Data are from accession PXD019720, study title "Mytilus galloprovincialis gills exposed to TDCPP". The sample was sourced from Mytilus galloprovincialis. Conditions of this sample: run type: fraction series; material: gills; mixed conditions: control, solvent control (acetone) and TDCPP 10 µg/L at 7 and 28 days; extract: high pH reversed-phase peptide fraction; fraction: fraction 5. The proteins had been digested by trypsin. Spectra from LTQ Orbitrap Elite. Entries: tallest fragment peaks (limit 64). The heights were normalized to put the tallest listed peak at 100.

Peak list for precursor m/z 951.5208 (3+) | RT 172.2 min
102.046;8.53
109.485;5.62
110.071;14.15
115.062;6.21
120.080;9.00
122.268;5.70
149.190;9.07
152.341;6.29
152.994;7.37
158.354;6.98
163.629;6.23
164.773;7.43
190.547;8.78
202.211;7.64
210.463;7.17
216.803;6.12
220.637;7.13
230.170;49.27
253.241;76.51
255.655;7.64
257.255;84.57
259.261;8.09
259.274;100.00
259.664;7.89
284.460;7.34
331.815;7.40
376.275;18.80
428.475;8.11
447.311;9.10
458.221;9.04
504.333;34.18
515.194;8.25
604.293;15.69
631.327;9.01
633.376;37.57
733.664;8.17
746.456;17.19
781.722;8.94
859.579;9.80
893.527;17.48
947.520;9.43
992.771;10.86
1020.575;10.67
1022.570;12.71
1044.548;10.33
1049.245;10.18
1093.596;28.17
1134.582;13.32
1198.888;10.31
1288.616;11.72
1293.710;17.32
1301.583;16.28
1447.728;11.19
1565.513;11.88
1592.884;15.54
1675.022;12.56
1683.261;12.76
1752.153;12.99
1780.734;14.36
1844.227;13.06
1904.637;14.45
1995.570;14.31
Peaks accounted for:
376.275 y1
447.311 y2
504.333 y3
633.376 y4
746.456 y5
893.527 y6
1022.570 y7
1093.596 y8
1293.710 y10
604.293 b3
631.327 b7++
120.080 imm(F)
230.170 tag ion
Candidate: [TMT6plex]-QMDK[TMT6plex]NADGQLSLAEFIEGAK[TMT6plex]
P(correct): 99%
Not ruled out: none found
Chemical formula: C116[13C]12H209N28[15N]3O39S | Calculated monoisotopic mass: 2851.5358 Da | Bonds covered: 11 of 19 | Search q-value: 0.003 | Source protein: Neurocalcin delta (MGAL_10B003056, A0A8B6CWR8) | Location: 155-174